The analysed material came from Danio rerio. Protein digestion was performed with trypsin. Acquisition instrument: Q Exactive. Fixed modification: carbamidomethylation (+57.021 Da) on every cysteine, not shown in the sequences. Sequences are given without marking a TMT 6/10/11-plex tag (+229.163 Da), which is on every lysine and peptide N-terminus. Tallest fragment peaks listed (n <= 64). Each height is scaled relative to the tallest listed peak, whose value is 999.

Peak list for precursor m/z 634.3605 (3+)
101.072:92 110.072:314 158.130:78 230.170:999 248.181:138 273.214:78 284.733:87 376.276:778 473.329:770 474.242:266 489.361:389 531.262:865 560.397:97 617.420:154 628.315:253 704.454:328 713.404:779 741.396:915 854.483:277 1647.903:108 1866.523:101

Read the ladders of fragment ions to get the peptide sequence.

From precursor m/z 634.3605 and charge 3+, the neutral mass comes to 1900.060 Da.

y series | from C-terminus | start H2O + H+ (19.018):
y1 376.276: +357.258 = K(+229.16)
y2 489.361: +113.085 = L/I
y3 560.397: +71.036 = A
y4 617.420: +57.023 = G
y5 704.454: +87.034 = S
MH+ minus the last y ion: 1196.61 = a gap, not read here

b ions read from the N-terminal end; the starting point is a proton (1.007):
b2 474.242: +473.235 = a gap that could be D + E, or M(+15.99) + P, after taking off the terminal +229.16
b3 531.262: +57.020 = G
b4 628.315: +97.053 = P
b5 741.396: +113.081 = L/I
b6 854.483: +113.087 = L/I

From b 854.483, y 704.454 and the neutral mass: 343.14 = a gap, not read here

From these steps alone: [473.235 Da]GPLL[343.14 Da]SGALK. L = Leu or Ile.

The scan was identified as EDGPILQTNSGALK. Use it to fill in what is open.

- (tmt)-ED: calculated 473.232, observed 473.235
- QTN: calculated 343.149, observed 343.14
Peptide mass: 1900.067 Da (calculated).

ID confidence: confident
What each peak is: 101.072 is Q immonium | 230.170 is intact tag | 376.276 is y1 | 474.242 is b2 | 489.361 is y2 | 531.262 is b3 | 560.397 is y3 | 617.420 is y4 | 628.315 is b4 | 704.454 is y5 | 713.404 is a5 | 741.396 is b5 | 854.483 is b6